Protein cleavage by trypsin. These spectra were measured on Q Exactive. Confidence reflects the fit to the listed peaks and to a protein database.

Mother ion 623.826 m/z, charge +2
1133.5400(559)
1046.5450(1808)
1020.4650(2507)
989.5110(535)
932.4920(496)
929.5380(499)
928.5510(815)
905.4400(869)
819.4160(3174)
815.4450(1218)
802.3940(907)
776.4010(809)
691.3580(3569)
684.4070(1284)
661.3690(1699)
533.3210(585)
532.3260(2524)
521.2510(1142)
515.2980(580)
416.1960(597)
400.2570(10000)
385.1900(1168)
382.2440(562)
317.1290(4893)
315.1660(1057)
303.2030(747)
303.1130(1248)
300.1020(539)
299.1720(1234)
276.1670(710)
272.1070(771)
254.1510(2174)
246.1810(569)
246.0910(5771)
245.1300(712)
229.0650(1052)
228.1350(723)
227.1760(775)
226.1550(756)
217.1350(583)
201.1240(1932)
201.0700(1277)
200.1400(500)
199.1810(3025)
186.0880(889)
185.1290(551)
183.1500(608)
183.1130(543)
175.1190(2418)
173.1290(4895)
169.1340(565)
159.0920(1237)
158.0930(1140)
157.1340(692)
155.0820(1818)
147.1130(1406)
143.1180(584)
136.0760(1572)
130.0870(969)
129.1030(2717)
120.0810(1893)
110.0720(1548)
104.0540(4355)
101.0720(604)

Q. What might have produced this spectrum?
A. SLGGIQGLMNTR
Conf.: high, 90%

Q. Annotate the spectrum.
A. 101.07: immonium Q | 104.05: immonium M | 158.09: y1-NH3 | 173.13: a2 | 175.12: y1 | 183.11: b2-H2O | 201.12: b2 | 228.14: internal-LGG | 276.17: y2 | 299.17: internal-GIQ | 315.17: b4 | 416.20: internal-GLMN | 521.25: y4 | 691.36: y6 | 802.39: y7-NH3 | 819.42: y7 | 932.49: y8 | 989.51: y9 | 1046.55: y10

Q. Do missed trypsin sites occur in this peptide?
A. None were missed.

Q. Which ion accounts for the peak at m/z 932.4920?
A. That peak, m/z 932.4920, is y8: the last 8 residues (IQGLMNTR), charge 1+.